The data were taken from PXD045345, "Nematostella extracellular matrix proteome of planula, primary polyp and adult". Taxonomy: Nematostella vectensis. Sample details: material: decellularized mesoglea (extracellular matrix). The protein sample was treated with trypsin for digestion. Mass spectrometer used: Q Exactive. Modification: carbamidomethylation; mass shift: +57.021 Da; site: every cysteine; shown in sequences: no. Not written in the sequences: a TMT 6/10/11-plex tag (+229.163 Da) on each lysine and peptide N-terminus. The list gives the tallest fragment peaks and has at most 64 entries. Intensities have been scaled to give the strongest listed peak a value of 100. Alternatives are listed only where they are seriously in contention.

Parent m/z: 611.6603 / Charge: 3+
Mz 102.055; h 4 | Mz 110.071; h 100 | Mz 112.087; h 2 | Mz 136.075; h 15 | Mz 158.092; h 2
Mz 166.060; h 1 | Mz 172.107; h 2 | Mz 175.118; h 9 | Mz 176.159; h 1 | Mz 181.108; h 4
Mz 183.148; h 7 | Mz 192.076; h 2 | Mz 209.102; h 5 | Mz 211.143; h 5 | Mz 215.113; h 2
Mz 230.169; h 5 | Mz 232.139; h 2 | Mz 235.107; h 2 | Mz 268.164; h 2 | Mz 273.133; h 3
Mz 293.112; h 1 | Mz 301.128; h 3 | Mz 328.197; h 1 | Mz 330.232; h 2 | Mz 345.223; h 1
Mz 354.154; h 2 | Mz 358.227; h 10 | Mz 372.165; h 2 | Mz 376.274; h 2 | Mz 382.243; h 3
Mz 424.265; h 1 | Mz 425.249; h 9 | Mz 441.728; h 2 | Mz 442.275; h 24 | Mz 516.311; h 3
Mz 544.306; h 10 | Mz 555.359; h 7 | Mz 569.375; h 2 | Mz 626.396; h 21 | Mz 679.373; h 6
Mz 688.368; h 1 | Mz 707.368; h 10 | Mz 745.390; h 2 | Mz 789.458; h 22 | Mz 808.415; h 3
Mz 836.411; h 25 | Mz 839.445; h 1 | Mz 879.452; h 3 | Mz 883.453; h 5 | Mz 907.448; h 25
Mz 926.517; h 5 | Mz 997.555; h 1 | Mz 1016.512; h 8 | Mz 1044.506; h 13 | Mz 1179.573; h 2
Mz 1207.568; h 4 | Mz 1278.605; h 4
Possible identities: {"QWYEAHYAIPIGR": "99%"}
Modifications: only the fixed ones | Elemental formula: C84[13C]4H126N21[15N]O21 | Precursor error: +1.0 ppm | Explained intensity: 94% | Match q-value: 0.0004 | Protein: 40S ribosomal protein S8 (NEMVEDRAFT_v1g195152, A7T0C1) | Position in protein: 111-123 | Species: Nematostella vectensis | Observed mass: 1831.959 Da | Order taken from the database: none
Annotated peaks: 102.055 is imm(E), 110.071 is imm(H), 112.087 is imm(R-NH3), 136.075 is imm(Y), 158.092 is y1-NH3, 175.118 is y1, 181.108 is internal AH-CO, 183.148 is internal IP-CO, 209.102 is internal AH, 211.143 is internal IP, 215.113 is y2-NH3, 230.169 is tag ion, 232.139 is y2, 235.107 is internal YA, 268.164 is internal PIG, 273.133 is internal HY-CO, 293.112 is internal YE, 301.128 is internal HY, 328.197 is y3-NH3, 330.232 is a1, 345.223 is y3, 358.227 is b1, 372.165 is internal AHY, 424.265 is y4-H2O, 425.249 is y4-NH3, 442.275 is y4, 516.311 is a2, 544.306 is b2, 555.359 is y5, 626.396 is y6, 679.373 is a3, 707.368 is b3, 789.458 is y7, 808.415 is a4, 836.411 is b4, 879.452 is a5, 907.448 is b5, 926.517 is y8, 997.555 is y9, 1016.512 is a6, 1044.506 is b6, 1179.573 is a7, 1207.568 is b7, 1278.605 is b8